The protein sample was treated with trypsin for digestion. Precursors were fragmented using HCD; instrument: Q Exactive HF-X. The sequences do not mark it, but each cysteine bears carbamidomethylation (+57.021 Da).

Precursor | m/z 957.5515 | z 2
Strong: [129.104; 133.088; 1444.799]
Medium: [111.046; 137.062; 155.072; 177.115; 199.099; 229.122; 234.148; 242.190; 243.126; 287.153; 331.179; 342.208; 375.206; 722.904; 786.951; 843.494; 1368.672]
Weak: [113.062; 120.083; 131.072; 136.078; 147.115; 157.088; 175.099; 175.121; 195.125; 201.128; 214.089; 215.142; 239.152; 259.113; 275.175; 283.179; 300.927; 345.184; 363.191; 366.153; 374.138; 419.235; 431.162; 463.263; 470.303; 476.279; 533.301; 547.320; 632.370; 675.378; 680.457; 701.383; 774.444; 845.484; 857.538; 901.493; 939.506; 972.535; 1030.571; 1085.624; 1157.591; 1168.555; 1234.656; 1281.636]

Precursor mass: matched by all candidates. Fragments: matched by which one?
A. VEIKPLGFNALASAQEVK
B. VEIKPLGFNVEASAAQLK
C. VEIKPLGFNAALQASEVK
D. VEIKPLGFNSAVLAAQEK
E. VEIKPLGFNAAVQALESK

Option: E; peptide: VEIKPLGFNAAVQALESK. The number of matched b and y ions is 11 for A, 10 for B, 13 for C, 10 for D and 16 for E.

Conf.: confident, 99%
Ions assigned:
120.083: Imm-F
129.104: y1-H2O
147.115: y1
201.128: a2
229.122: b2
234.148: y2
342.208: b3
345.184: y3-H2O
363.191: y3
470.303: b4
476.279: y4
547.320: y5
675.378: y6
722.904: y14^2
774.444: y7
786.951: y15^2
843.494: y16^2
845.484: y8
1030.571: y10
1234.656: y12
1444.799: y14
Likely interfering peptide: EFDGVSLDEYEVGSEIK/2 at m/z 958.45, with y5 533.301, y6 632.370, y10 1168.555, y11 1281.636, y12 1368.672